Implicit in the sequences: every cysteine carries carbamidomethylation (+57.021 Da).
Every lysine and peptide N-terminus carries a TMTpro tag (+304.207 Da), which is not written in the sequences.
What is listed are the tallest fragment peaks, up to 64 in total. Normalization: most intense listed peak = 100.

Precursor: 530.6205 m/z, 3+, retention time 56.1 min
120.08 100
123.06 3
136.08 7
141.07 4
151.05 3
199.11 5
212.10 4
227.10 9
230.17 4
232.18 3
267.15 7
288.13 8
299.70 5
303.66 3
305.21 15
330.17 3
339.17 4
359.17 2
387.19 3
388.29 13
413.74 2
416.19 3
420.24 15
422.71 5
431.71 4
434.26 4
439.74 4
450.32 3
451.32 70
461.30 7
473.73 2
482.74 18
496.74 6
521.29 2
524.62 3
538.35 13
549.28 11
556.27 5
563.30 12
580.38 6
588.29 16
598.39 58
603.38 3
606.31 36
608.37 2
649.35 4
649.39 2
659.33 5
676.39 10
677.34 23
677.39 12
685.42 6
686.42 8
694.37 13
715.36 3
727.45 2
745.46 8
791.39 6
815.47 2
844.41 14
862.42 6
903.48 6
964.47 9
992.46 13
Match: DEGAN[-17.0265]AFFK (35%)
What each peak is: y_1 at 451.32; y_2 at 598.39; y_2^2 at 299.70; y_3 at 745.46; y_7^2 at 521.29; b_1 at 420.24; b_2 at 549.28; b_3 at 606.31; b_4 at 677.34; b_7 at 992.46; y_2-H2O at 580.38; y_3-H2O at 727.45; b_3-H2O at 588.29; b_4-H2O at 659.33; a_4 at 649.35; a_7 at 964.47; precursor-H2O^3 at 524.62; Imm-F at 120.08; tag ion at 305.21

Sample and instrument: organism=Mus musculus. Streptavidin bead enrichment of biotinylated proteins, on-bead trypsin digestion, TMTpro labelling, pooling, high-pH reversed-phase fractionation (6 or 12 fractions); nanoLC on Accucore C18 with FAIMS on Orbitrap Exploris 480 or Ascend, HCD MS2. Sample details: extract: streptavidin-enriched biotinylated proteins; fraction: fraction 5. The digesting enzyme was trypsin. Method used for fragmentation: HCD.